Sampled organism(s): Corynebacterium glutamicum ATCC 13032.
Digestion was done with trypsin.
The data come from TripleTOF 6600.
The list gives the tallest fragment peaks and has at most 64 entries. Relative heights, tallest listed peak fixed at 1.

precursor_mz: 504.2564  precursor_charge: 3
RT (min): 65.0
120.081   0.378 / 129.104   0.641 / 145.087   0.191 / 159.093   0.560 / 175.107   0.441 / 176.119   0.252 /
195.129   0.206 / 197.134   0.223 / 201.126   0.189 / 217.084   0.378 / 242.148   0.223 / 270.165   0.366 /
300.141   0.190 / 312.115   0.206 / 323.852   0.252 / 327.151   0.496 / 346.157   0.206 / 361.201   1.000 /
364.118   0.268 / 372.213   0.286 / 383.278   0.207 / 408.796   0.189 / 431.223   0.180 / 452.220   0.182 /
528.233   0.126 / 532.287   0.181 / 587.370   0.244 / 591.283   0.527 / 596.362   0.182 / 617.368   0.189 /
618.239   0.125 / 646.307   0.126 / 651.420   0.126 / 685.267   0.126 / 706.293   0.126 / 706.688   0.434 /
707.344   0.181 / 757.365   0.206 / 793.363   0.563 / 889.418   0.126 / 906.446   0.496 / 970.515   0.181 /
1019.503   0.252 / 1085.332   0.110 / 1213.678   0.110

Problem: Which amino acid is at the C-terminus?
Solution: The residue is arginine (R).

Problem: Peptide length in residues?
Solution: It has 12 residues.

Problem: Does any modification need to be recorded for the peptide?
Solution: No, none to report.

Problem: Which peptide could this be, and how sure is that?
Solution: TDFKLISDTEWR
P(correct): 0.99

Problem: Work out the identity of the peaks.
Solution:
imm. F	120.081
imm. W	159.093
b2	217.084
y2	361.201
b8-NH3(2+)	452.220
y4	591.283
y6	793.363
y7-NH3	889.418
y7	906.446
y8	1019.503

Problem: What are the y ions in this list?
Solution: y2, y4, y6, y7 and y8.

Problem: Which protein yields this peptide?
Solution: peptide-methionine (R)-S-oxide reductase (Cgl1898, Q8NPB6), residues 2 to 13.

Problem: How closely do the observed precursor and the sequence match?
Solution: The calculated m/z comes out at 504.2561, for an error of +0.7 ppm.